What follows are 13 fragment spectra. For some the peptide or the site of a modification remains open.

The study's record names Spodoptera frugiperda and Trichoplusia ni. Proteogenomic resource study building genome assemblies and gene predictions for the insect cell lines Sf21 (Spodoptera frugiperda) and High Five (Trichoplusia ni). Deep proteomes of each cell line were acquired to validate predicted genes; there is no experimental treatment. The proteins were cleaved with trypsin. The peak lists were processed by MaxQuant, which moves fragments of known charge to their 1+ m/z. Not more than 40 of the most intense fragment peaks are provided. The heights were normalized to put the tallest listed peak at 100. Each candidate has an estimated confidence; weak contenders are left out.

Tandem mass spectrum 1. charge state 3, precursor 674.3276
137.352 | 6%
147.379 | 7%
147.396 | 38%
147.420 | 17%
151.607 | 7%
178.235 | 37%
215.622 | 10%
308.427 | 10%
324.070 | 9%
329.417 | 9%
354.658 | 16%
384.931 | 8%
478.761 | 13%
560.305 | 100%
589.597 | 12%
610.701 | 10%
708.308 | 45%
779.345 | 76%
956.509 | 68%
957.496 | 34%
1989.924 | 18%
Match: HAAAGADNAASQPEAVPTTNK, probability 60%
Annotation: y5+ 560.305; y9+ 956.509; y9++ 478.761; b8+ 708.308; b8++ 354.658; b9+ 779.345

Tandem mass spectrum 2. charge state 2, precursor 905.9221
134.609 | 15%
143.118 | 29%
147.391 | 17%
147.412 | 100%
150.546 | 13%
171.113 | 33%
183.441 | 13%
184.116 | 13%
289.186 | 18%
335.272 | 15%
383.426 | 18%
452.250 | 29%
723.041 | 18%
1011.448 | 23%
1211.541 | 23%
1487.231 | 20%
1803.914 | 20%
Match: AVLNSDAEDDSEIYAAK, probability 90%
Backbone bonds with an ion: 4 of 16
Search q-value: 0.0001
Protein's organism: Trichoplusia ni
Annotation: y3+ 289.186; y4+ 452.250; y11+ 1211.541; b2+ 171.113; a2+ 143.118

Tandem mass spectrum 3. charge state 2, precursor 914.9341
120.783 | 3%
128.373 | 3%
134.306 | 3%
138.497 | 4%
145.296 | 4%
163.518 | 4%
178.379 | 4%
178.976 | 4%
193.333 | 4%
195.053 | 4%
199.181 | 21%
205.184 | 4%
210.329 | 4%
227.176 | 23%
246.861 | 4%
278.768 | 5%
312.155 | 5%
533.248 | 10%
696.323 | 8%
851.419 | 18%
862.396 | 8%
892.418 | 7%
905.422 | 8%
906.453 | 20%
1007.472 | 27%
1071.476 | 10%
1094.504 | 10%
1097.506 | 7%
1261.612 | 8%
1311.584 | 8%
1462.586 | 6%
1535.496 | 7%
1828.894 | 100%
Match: LLVETDSPFMYPNM[Oxidation]R, probability 90%
Backbone bonds with an ion: 4 of 14
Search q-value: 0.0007
Annotation: y4+ 533.248; y5+ 696.323; y8+ 1071.476; b2+ 227.176; y8-CH4SO+ 1007.472; y9-CH4SO+ 1094.504; a2+ 199.181

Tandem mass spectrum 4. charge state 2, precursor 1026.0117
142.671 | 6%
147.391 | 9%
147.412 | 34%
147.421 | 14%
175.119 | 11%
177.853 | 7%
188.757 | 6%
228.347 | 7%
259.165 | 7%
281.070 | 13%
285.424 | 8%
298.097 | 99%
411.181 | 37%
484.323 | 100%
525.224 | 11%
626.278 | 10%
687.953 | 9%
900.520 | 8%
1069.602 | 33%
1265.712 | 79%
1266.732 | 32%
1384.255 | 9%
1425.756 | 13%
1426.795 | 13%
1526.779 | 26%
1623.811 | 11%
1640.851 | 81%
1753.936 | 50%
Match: C[Carbamidomethyl]HLNTC[Carbamidomethyl]PVGIATQDPVLR, probability 90%
Backbone bonds with an ion: 8 of 17
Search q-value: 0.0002
Annotation: y1+ 175.119; y4+ 484.323; y10+ 1069.602; y12+ 1265.712; y13+ 1425.756; y14+ 1526.779; y15+ 1640.851; y16+ 1753.936; b2+ 298.097; b3+ 411.181; b4+ 525.224; b5+ 626.278; y15-NH3+ 1623.811

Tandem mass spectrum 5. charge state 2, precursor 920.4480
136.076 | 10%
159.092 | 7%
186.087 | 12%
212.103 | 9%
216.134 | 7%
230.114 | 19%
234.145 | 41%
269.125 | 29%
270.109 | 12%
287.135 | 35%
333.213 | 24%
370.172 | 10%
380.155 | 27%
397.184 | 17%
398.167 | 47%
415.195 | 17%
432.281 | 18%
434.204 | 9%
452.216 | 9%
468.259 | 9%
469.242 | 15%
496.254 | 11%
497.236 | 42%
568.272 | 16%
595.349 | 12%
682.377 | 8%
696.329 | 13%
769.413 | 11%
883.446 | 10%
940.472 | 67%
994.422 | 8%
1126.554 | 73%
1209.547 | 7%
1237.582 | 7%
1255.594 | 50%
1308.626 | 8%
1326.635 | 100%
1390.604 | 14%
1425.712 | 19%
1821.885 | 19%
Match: QGTQVAEWGNSSYVVSK, probability 99%
Backbone bonds with an ion: 14 of 16
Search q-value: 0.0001
Protein's organism: Trichoplusia ni
Annotation: y2+ 234.145; y3+ 333.213; y4+ 432.281; y5+ 595.349; y6+ 682.377; y7+ 769.413; y8+ 883.446; y9+ 940.472; y10+ 1126.554; y11+ 1255.594; y12+ 1326.635; y13+ 1425.712; b2+ 186.087; b3+ 287.135; b4+ 415.195; y2-H2O+ 216.134; y11-H2O+ 1237.582; y12-H2O+ 1308.626; b3-H2O+ 269.125; b3-NH3+ 270.109; b4-H2O+ 397.184; b4-NH3+ 398.167; b5-H2O+ 496.254; b5-NH3+ 497.236; b6-NH3+ 568.272; b7-H2O+ 696.329; b13-H2O+ 1390.604; int(TQ-H2O) 212.103; int(TQ) 230.114; immonium Y 136.076; immonium W 159.092

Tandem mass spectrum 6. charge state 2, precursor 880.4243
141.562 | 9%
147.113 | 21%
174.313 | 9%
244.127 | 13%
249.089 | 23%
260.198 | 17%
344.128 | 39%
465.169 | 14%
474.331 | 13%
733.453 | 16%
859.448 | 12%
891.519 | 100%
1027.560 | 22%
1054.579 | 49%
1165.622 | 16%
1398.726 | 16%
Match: [Acetyl]-ATM[Oxidation]TDQYGTTGTLTLK, probability 90%
Backbone bonds with an ion: 7 of 15
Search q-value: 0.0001
Annotation: y1+ 147.113; y2+ 260.198; y4+ 474.331; y7+ 733.453; y9+ 891.519; y10+ 1054.579; y13+ 1398.726; y11-NH3+ 1165.622; b3-H2O+ 344.128; int(TM[Oxidation]TD) 465.169

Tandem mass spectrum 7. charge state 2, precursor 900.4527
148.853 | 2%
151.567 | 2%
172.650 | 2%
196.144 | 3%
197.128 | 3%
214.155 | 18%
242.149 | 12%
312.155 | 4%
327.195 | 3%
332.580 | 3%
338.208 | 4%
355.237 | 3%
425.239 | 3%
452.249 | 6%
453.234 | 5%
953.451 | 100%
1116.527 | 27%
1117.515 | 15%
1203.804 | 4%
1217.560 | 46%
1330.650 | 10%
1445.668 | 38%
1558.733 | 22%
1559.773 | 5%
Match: QLLDLTYPATSMFSGR, probability 90%
Backbone bonds with an ion: 6 of 15
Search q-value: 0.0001
Annotation: y9+ 953.451; y10+ 1116.527; y11+ 1217.560; y12+ 1330.650; y13+ 1445.668; y14+ 1558.733; b2+ 242.149; b3+ 355.237; b3-NH3+ 338.208; b4-H2O+ 452.249; b4-NH3+ 453.234; a2+ 214.155

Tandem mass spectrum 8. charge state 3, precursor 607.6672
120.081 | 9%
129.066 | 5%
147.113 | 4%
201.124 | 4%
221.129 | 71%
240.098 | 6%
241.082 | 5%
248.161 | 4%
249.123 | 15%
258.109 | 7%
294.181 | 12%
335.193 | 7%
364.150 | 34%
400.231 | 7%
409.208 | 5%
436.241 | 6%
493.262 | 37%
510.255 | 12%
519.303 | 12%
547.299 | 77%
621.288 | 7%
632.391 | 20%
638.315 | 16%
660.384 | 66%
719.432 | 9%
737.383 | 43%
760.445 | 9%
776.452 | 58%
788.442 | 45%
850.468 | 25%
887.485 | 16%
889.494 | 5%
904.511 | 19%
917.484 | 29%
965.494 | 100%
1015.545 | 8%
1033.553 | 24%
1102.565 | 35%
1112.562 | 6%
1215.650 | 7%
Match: RGVSFLQEQGLLGTSTK, probability 99%
Backbone bonds with an ion: 13 of 16
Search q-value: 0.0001
Protein's organism: Trichoplusia ni
Annotation: y1+ 147.113; y2+ 248.161; y3+ 335.193; y4+ 436.241; y5+ 493.262; y7+ 719.432; y8+ 776.452; y9+ 904.511; y10+ 1033.553; b4+ 400.231; b5+ 547.299; b6+ 660.384; b7+ 788.442; b8+ 917.484; b10+ 1102.565; b11+ 1215.650; y9-NH3+ 887.485; y10-H2O+ 1015.545; a5+ 519.303; a6+ 632.391; a7+ 760.445; a8+ 889.494; int(QE-H2O) 240.098; int(QE) 258.109; immonium F 120.081

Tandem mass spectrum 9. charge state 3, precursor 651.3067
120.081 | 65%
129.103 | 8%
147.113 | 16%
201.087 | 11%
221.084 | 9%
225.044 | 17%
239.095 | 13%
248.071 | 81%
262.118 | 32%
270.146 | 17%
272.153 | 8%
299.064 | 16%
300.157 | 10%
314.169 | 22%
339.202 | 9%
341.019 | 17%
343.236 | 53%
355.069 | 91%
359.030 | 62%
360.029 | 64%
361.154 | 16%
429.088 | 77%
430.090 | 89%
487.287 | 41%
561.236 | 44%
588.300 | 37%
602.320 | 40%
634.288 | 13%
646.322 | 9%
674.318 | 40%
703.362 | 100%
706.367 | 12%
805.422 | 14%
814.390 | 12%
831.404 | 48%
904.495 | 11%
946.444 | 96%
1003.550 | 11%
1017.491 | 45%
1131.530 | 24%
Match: SC[Carbamidomethyl]IAEIFNADQTDGSPVK, probability 99%
Backbone bonds with an ion: 12 of 17
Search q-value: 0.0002
Annotation: y1+ 147.113; y3+ 343.236; y5+ 487.287; y6+ 602.320; y7+ 703.362; y9+ 946.444; y10+ 1017.491; y11+ 1131.530; b2+ 248.071; b3+ 361.154; b5+ 561.236; b6+ 674.318; y1-H2O+ 129.103; y8-NH3+ 814.390; a6+ 646.322; int(AE) 201.087; int(FN) 262.118; int(IAE) 314.169; immonium F 120.081

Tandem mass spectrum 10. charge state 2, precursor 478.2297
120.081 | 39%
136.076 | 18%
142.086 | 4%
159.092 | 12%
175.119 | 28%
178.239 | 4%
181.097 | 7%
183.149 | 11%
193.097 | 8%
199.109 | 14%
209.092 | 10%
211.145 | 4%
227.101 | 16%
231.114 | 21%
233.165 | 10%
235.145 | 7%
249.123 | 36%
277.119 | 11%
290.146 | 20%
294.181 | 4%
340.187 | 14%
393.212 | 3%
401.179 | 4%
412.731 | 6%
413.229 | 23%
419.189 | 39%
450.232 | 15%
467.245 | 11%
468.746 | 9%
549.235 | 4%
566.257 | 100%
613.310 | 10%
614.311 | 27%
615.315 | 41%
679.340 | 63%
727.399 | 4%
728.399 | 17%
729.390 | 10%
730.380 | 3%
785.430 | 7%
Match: EFLFEDR, probability 95%
Backbone bonds with an ion: 5 of 6
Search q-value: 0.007
Annotation: y1+ 175.119; y2+ 290.146; y3+ 419.189; y4+ 566.257; y5+ 679.340; b2+ 277.119; y3-H2O+ 401.179; y4-NH3+ 549.235; a2+ 249.123; immonium F 120.081

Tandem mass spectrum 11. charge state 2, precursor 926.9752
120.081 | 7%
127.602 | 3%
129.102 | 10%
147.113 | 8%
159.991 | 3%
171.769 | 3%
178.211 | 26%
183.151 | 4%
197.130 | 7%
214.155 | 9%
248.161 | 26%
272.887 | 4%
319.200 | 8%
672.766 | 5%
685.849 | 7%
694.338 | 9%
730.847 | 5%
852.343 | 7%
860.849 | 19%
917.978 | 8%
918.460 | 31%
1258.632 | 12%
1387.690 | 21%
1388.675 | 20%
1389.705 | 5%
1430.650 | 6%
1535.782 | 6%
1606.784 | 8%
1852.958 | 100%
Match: QLEVFRENLEEFATK, probability 90%
Backbone bonds with an ion: 5 of 14
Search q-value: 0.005
Annotation: y1+ 147.113; y2+ 248.161; y3+ 319.200; b10+ 1258.632; b11+ 1387.690; b11++ 694.338; y1-H2O+ 129.102; a2+ 214.155; precursor-H2O++ 917.978; precursor-NH3++ 918.460; immonium F 120.081

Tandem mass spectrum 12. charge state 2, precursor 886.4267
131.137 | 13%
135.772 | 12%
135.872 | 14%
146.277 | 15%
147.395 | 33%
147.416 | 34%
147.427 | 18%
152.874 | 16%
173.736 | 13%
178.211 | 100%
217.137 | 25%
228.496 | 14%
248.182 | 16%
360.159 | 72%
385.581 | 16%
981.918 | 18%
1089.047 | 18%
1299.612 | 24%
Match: MLDILEDFLEGEGYK, probability 60%
Annotation: y11+ 1299.612; b3+ 360.159; a2+ 217.137

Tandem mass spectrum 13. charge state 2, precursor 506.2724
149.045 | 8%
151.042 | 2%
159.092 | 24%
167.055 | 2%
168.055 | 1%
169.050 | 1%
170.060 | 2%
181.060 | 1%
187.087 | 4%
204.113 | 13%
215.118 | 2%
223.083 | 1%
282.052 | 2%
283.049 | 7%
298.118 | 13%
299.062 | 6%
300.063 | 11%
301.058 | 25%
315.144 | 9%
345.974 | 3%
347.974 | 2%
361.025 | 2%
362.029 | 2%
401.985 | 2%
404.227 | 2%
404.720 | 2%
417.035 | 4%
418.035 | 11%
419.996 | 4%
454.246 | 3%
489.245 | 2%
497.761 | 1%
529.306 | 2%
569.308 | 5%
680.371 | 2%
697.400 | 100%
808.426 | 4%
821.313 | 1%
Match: WQPAERPK, probability 90%
Backbone bonds with an ion: 2 of 7
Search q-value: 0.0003
Annotation: y4+ 529.306; y6+ 697.400; b2+ 315.144; y6-NH3+ 680.371; y7-NH3+ 808.426; y7-H2O++ 404.227; y7-NH3++ 404.720; b2-NH3+ 298.118; precursor-NH3++ 497.761; immonium W 159.092